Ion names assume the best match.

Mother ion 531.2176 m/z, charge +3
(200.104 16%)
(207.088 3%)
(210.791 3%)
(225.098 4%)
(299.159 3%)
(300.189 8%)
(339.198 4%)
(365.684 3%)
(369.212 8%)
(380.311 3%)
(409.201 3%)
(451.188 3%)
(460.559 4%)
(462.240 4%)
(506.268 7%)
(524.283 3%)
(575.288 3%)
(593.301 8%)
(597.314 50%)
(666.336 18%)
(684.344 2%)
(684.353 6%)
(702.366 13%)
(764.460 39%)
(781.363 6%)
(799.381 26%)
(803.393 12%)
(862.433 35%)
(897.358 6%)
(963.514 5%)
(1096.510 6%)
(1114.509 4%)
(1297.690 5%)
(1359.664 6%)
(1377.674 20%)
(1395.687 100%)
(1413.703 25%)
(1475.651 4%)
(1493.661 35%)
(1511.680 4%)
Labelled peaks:
- y5++, 299.159
- b2, 300.189
- b6-H3PO4++, 365.684
- y3, 369.212
- y7++, 451.188
- b4-H2O, 506.268
- b4, 524.283
- b5-H3PO4, 593.301
- y5, 597.314
- y6-H3PO4, 666.336
- y7-H3PO4, 803.393
- b7-H3PO4, 897.358
Sequences that fit: {"R[+6.0201]HSHS[+79.9663]HS[+79.9663]PMSTR[+6.0201]": "moderate", "R[+6.0201]HS[+79.9663]HSHS[+79.9663]PMSTR[+6.0201]": "very low"}
These differ only in where the modification sits.
Source protein: Transformer-2 protein homolog beta (TRA2B, P62995); Protein positions: 93-104; Species: Homo sapiens; Observed mass: 1590.631 Da

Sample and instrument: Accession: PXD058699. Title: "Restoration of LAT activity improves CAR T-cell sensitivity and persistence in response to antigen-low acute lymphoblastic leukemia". Species sampled: Homo sapiens. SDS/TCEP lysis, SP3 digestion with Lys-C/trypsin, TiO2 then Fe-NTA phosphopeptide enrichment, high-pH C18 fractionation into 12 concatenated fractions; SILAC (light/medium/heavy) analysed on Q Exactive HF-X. The peptides result from digestion with trypsin. Data acquired on Q Exactive HF-X. The peak lists were processed by MaxQuant, which moves fragments of known charge to their 1+ m/z.